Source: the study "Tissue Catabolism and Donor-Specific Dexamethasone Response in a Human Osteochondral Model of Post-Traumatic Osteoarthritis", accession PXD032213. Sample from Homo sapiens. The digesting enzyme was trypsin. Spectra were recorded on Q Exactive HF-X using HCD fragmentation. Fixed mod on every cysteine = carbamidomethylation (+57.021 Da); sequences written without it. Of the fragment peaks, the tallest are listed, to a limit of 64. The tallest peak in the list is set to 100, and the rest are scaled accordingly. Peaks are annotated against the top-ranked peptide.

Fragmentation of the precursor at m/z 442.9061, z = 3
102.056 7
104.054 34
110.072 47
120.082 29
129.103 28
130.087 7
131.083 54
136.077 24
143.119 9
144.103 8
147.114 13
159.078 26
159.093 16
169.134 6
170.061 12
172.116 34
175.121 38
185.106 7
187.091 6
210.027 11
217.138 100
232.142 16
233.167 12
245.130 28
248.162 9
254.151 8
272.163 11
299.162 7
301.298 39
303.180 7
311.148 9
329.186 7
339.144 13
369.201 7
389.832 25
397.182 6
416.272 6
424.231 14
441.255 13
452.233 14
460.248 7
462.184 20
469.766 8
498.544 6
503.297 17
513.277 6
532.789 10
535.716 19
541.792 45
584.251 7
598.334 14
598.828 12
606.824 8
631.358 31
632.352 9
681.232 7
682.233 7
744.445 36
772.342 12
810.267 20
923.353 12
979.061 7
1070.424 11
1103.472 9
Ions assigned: 175.121 (y1+); 303.180 (y2+); 503.297 (y4+); 631.358 (y5+); 744.445 (y6+); 441.255 (y7++); 469.766 (y8++); 513.277 (y9++); 541.792 (y10++); 598.334 (y11++); 245.130 (b2+); 532.789 (y10-H2O++); 217.138 (a2+); 329.186 (internal LQS); 339.144 (internal GSGH); 104.054 (immonium M); 110.072 (immonium H)
Top candidate: MIGSGHLQSLQR [firm]
Mods: none
Elemental formula: C55H95N19O17S
Calculated mass: 1325.6874 Da
Precursor mass error: +6.8 ppm
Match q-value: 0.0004
Protein match: Macrophage colony-stimulating factor 1 (CSF1, P09603)
Location: 42-53
Species: Homo sapiens
Measured neutral mass: 1325.696 Da
Peptide ends: one end was not made by the enzyme